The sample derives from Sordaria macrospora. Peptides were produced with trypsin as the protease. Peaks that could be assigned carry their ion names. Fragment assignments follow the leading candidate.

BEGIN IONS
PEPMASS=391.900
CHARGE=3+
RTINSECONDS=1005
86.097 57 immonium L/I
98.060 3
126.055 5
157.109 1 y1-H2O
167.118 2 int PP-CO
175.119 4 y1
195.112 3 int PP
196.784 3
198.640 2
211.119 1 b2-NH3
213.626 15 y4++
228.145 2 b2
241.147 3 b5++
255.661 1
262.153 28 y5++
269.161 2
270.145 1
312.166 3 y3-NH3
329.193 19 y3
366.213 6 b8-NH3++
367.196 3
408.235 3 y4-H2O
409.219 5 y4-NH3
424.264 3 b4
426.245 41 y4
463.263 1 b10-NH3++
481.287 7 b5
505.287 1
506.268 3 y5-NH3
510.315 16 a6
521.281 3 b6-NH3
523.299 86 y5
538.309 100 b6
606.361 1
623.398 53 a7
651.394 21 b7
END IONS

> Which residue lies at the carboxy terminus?
R (arginine).

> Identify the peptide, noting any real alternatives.
RAPVGGIPPPGR [almost certain]

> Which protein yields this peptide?
EDE1 protein (SMACR_08160, A0A8S8ZCT8), residues 243 to 254.